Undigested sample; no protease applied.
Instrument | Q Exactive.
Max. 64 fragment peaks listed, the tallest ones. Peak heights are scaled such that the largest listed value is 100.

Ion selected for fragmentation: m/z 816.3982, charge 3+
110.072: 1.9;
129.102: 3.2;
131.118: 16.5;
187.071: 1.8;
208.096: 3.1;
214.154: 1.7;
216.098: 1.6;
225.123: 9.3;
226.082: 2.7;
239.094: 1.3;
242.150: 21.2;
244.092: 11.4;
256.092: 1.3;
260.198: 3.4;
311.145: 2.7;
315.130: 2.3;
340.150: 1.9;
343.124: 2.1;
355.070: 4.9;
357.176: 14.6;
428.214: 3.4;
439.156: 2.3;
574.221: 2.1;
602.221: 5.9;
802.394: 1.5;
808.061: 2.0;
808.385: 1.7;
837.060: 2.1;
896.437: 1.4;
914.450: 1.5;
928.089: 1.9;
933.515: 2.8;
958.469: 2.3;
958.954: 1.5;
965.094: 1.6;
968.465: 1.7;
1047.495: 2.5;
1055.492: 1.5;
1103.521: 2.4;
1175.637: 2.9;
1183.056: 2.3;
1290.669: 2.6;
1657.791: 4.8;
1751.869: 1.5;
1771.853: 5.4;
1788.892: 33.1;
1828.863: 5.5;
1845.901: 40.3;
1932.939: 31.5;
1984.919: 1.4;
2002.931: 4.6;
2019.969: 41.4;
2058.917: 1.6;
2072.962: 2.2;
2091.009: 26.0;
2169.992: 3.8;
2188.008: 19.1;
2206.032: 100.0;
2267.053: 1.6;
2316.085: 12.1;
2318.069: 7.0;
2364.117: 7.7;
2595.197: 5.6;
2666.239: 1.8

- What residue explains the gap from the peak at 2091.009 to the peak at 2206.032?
  The residue matching the gap of 115.023 is aspartate (D), residue mass 115.027.

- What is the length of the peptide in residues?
  The peptide is 22 residues long.

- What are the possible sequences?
  #1 LQDASSGPGTNEDLEQRQFNKL (prob. 99%)

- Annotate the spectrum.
  DA internal at 187.071; a(2) at 214.154; TN internal at 216.098; b(2)-NH3 at 225.123; b(2) at 242.150; QD internal at 244.092; y(2) at 260.198; QDA internal at 315.130; b(3)-NH3 at 340.150; b(3) at 357.176; b(4) at 428.214; y(16)-H2O^2 at 914.450; y(7) at 933.515; y(17)-NH3^2 at 958.469; y(20)^2 at 1103.521; y(10) at 1290.669; y(15)-NH3 at 1771.853; y(15) at 1788.892; y(16)-NH3 at 1828.863; y(16) at 1845.901; y(17) at 1932.939; y(18)-NH3 at 2002.931; y(18) at 2019.969; y(19) at 2091.009; b(20)-H2O at 2169.992; b(20) at 2188.008; y(20) at 2206.032; b(21) at 2316.085

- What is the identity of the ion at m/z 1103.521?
  m/z 1103.521 represents y(20)^2, namely the last 20 residues (DASSGPGTNEDLEQRQFNKL), charge 2+.